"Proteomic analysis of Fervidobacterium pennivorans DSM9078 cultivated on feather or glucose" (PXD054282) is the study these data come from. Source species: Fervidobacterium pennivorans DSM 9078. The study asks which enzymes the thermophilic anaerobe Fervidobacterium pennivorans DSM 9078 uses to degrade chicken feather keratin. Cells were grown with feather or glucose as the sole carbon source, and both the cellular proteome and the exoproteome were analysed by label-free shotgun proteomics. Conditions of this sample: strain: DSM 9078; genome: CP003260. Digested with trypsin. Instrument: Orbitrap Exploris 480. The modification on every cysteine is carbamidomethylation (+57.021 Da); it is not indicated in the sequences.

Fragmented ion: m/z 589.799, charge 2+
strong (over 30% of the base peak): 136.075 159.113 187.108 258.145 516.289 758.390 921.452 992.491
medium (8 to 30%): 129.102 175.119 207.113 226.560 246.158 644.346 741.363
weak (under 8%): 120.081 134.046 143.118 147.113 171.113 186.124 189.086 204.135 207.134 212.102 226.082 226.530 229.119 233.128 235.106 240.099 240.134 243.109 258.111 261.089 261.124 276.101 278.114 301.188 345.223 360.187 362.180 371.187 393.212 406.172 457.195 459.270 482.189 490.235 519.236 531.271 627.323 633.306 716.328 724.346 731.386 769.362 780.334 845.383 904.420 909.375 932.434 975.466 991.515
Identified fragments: 136.075 [imm(Y)], 143.118 [int. VA-28], 159.113 [a2], 171.113 [int. VA], 175.119 [y1], 187.108 [b2], 207.113 [int. AY-28], 235.106 [int. AY], 240.134 [b3-18], 243.109 [int. NQ], 246.158 [y2], 258.145 [b3], 278.114 [int. YN], 345.223 [y3], 371.187 [y7-17^2+], 406.172 [int. YNQ], 459.270 [y4], 516.289 [y5], 627.323 [y6-17], 644.346 [y6], 741.363 [y7-17], 758.390 [y7], 904.420 [y8-17], 921.452 [y8], 975.466 [y9-17], 992.491 [y9]
Best match: SVAYNQGNVAR
Probability correct: 99%
Calculated mass: 1177.5840 Da; Share of listed intensity explained: 80%; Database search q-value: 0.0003; Protein: ABC-type dipeptide transport system, periplasmic component (Ferpe_0761, H9UBI5); Precursor neutral mass: 1177.583 Da; Termini: one end was not made by the enzyme